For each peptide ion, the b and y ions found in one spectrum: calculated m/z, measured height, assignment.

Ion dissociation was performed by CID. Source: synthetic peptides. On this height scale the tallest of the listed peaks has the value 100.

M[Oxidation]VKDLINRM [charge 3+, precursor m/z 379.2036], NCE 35
150.058 : 2 y1 | 188.107 : 1 b3++ | 210.605 : 2 y3++ | 245.620 : 1 b4++
247.111 : 1 b2 | 267.147 : 7 y4++ | 302.162 : 6 b5++ | 306.159 : 3 y2
323.689 : 2 y5++ | 358.704 : 31 b6++ | 375.206 : 1 b3 | 415.726 : 1 b7++
420.202 : 100 y3 | 445.250 : 6 y7++ | 490.233 : 2 b4 | 493.776 : 6 b8++
494.784 : 7 y8++ | 533.286 : 8 y4 | 603.317 : 38 b5 | 646.370 : 1 y5
716.401 : 1 b6 | 761.397 : 1 y6

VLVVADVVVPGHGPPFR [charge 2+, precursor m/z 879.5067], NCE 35
312.228 : 3 b3 | 322.187 : 1 y2 | 411.297 : 3 b4 | 419.240 : 1 y3
432.727 : 1 y8++ | 482.262 : 2 y9++ | 482.334 : 2 b5 | 516.293 : 5 y4
531.796 : 1 y10++ | 573.314 : 11 y5 | 581.330 : 2 y11++ | 593.353 : 1 b12++
597.361 : 13 b6 | 621.864 : 1 b13++ | 638.844 : 1 y12++ | 670.390 : 1 b14++
674.362 : 2 y13++ | 696.429 : 25 b7 | 710.373 : 3 y6 | 767.395 : 5 y7
773.430 : 5 y15++ | 792.451 : 1 b16++ | 795.497 : 30 b8 | 864.448 : 100 y8
894.566 : 6 b9 | 963.516 : 36 y9 | 991.619 : 1 b10 | 1048.640 : 1 b11
1062.584 : 35 y10 | 1161.653 : 10 y11 | 1185.699 : 6 b12 | 1242.720 : 5 b13
1276.680 : 10 y12 | 1339.773 : 1 b14 | 1347.717 : 8 y13 | 1436.826 : 1 b15
1446.785 : 2 y14 | 1545.854 : 1 y15 | 1583.894 : 1 b16

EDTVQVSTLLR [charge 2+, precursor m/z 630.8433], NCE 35
175.119 : 1 y1 | 245.077 : 2 b2 | 288.203 : 11 y2 | 295.187 : 1 y5++
346.124 : 5 b3 | 401.287 : 11 y3 | 445.193 : 8 b4 | 458.285 : 2 y8++
502.335 : 21 y4 | 508.809 : 4 y9++ | 566.322 : 1 y10++ | 573.251 : 9 b5
589.367 : 100 y5 | 672.320 : 17 b6 | 688.435 : 52 y6 | 759.352 : 6 b7
816.494 : 74 y7 | 860.400 : 2 b8 | 915.562 : 8 y8 | 973.484 : 4 b9
1016.610 : 6 y9 | 1086.568 : 6 b10 | 1131.637 : 1 y10

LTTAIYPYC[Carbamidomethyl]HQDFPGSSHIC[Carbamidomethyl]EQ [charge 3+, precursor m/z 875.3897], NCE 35
276.119 : 1 y2 | 316.187 : 3 b3 | 387.166 : 33 y6++ | 387.224 : 33 b4
430.682 : 2 y7++ | 436.150 : 12 y3 | 459.193 : 1 y8++ | 500.308 : 59 b5
507.719 : 38 y9++ | 549.234 : 3 y4 | 581.253 : 19 y10++ | 663.371 : 43 b6
674.821 : 3 b11++ | 686.293 : 12 y5 | 732.335 : 11 b12++ | 760.424 : 10 b7
771.326 : 27 y13++ | 773.325 : 12 y6 | 805.869 : 28 b13++ | 851.341 : 15 y14++
860.357 : 21 y7 | 917.378 : 11 y8 | 923.487 : 4 b8 | 932.872 : 10 y15++
1014.431 : 100 y9 | 1083.518 : 4 b9 | 1161.499 : 34 y10 | 1175.025 : 12 b20++
1220.577 : 2 b10 | 1276.526 : 8 y11 | 1348.635 : 1 b11 | 1404.585 : 2 y12
1463.662 : 4 b12 | 1541.644 : 1 y13 | 1610.731 : 8 b13 | 1864.738 : 1 y15